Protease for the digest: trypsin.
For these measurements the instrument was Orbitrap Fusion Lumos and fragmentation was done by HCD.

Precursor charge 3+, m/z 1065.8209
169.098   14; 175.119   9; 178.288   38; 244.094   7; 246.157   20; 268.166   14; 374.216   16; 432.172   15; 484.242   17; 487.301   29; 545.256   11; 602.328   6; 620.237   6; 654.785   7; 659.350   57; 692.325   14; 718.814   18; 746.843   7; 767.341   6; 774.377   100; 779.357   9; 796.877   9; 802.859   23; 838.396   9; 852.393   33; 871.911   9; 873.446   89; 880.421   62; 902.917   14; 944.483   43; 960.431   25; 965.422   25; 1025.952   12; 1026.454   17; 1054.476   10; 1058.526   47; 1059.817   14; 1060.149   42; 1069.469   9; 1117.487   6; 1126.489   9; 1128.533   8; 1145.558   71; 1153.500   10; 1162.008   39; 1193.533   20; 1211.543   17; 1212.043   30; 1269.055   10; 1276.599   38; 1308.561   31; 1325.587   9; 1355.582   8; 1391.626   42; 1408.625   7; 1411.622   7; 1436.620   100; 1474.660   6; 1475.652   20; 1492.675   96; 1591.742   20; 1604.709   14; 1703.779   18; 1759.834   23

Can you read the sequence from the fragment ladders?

The precursor at m/z 1065.8209, charge 3+, has a neutral mass of 3194.441 Da.

y series, C-terminal end first, starting from the mass of water plus a proton (19.018):
y1 175.119: +156.101 = R
y2 246.157: +71.038 = A
y3 374.216: +128.059 = Q
y4 487.301: +113.085 = L/I
y5 602.328: +115.027 = D
y6 659.350: +57.022 = G
y7 774.377: +115.027 = D
y8 873.446: +99.069 = V
y9 944.483: +71.037 = A
y10 1058.526: +114.043 = N
y11 1145.558: +87.032 = S
y12 1276.599: +131.041 = M
y13 1391.626: +115.027 = D
y14 1492.675: +101.049 = T
y15 1591.742: +99.067 = V
y17 1759.834: +168.092 = a gap, perhaps A + P
The gap from the last y ion to the whole peptide (MH+) is 1435.61, which corresponds to a gap, not read here

b fragments, read from the N-terminus, starting with one proton (1.007):
b(n) 432.172: +431.165 = a gap, not read here
b(n) 545.256: +113.084 = L/I
b(n) 692.325: +147.069 = F
b(n) 779.357: +87.032 = S
b(n) 965.422: +186.065 = a gap, perhaps W, or A + D, or E + G
b(n) 1193.533: +228.111 = a gap, perhaps D + L/I, or E + V, or M + P
b(n) 1308.561: +115.028 = D
b(n) 1436.620: +128.059 = Q
b(n) 1604.709: +168.089 = a gap, perhaps A + P
b(n) 1703.779: +99.070 = V

Sequence with mass gaps: [gap 431.165]LFS[gap 186.065][gap 228.111]DQ[gap 168.089]VTDMSNAVDGDLQAR. L = Leu or Ile.

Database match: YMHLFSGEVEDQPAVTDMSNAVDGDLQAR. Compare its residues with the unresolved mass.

YMH accounts for the 431.165 gap (calc. 431.163).
GE accounts for the 186.065 gap (calc. 186.064).
VE accounts for the 228.111 gap (calc. 228.111).
PA accounts for the 168.089 gap (calc. 168.090).
Whole peptide: calculated 3194.428 Da, measured 3194.441.

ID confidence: 0.99
Identified fragments:
* 1436.620 = b12
* 774.377 = y7
* 1492.675 = y14
* 873.446 = y8
* 1145.558 = y11
* 880.421 = y17^2
* 659.350 = y6
* 1058.526 = y10
* 944.483 = y9
* 1060.149 = prec-NH3^3
* 1391.626 = y13
* 1162.008 = b21^2
* 1276.599 = y12
* 852.393 = b15^2
* 1308.561 = b11
* 1212.043 = b22^2 iso1
* 487.301 = y4
* 965.422 = b8
* 960.431 = b17^2
* 802.859 = b14^2
* 1759.834 = y17
* 1475.652 = b27^2
* 1193.533 = b10
* 1591.742 = y15
* 246.157 = y2
* 1703.779 = b15
* 718.814 = b12^2
* 1211.543 = b22^2
* 1026.454 = b18^2 iso1
* 484.242 = int PAVTD
* 374.216 = y3
* 432.172 = b3
* 1059.817 = prec-H2O^3
* 169.098 = int PA
* 1604.709 = b14
* 268.166 = int PAV
* 692.325 = b5
* 902.917 = b16^2
* 1025.952 = b18^2
* 545.256 = b4
* 1269.055 = b23^2
* 1153.500 = b21-NH3^2
* 1126.489 = b20^2
* 871.911 = y17-NH3^2
* 1069.469 = b19^2
* 779.357 = b6
* 175.119 = y1
* 1128.533 = y11-NH3
* 654.785 = b11^2
* 746.843 = y14^2
* 244.094 = int DQ
* 1408.625 = a12
* 1411.622 = b26^2
* 602.328 = y5
* 1474.660 = y14-H2O
* 767.341 = b13^2
* 1117.487 = b20-H2O^2